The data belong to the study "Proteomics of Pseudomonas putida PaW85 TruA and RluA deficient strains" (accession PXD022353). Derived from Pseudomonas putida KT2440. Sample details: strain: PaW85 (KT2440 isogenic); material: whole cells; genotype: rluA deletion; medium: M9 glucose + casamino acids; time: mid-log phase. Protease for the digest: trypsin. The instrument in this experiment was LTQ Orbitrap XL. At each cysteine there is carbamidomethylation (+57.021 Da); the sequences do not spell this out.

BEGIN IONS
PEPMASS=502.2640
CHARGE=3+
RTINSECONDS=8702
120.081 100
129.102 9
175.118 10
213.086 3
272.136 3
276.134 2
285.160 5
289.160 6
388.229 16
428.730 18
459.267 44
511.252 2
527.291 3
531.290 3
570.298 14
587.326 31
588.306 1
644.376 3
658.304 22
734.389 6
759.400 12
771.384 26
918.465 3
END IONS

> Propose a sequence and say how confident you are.
DGDKLEIFQAVNR (0.99)

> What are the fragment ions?
imm F at 120.081, y4 at 459.267, y5 at 587.326, b7 at 771.384, b6 at 658.304, y3 at 388.229, y5-NH3 at 570.298, y1 at 175.118, y2 at 289.160, y6 at 734.389, y2-NH3 at 272.136, b8 at 918.465, b5-H2O at 511.252, internal FQ at 276.134

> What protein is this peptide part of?
Lipoprotein (PP_5304, Q88C79), residues 210 to 222.

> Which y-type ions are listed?
y1, y2, y3, y4, y5 and y6.

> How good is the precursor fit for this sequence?
The error is +1.3 ppm, given a calculated m/z of 502.2633.